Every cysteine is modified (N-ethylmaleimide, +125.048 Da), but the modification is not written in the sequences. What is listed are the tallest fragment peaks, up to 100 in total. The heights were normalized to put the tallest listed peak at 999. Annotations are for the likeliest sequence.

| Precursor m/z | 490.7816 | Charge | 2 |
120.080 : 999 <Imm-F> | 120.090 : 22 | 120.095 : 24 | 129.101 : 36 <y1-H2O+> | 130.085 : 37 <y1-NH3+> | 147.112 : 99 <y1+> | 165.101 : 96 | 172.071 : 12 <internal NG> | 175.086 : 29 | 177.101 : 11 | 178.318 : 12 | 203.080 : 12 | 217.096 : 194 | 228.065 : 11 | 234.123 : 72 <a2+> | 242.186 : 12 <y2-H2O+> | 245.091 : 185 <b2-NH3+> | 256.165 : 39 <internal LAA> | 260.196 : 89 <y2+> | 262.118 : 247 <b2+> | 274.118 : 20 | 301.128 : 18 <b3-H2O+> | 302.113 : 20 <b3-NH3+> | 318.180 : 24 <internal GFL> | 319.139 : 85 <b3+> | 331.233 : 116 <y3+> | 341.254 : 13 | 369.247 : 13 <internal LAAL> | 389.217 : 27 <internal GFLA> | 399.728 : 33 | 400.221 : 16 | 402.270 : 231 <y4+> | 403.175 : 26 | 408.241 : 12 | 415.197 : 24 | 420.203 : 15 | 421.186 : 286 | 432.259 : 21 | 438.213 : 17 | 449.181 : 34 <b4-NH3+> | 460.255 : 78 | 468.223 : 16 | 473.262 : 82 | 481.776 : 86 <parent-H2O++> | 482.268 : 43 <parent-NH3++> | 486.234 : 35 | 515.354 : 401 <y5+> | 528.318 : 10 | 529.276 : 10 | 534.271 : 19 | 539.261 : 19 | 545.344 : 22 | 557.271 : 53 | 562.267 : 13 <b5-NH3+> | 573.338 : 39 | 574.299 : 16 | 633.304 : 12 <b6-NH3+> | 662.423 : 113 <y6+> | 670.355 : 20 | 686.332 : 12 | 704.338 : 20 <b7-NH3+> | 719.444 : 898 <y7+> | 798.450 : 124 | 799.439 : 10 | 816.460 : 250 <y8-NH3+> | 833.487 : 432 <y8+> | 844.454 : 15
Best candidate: FNGFLAALK
Match confidence: 99%
Precursor error: -0.5 ppm
Share of listed intensity explained: 76%
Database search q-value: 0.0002
Stretches of unproven order: none

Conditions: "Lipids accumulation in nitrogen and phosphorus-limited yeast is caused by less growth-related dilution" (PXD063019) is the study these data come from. The study's record names Yarrowia lipolytica and Rhodotorula toruloides. For digestion, trypsin was used. The fragments were produced by HCD.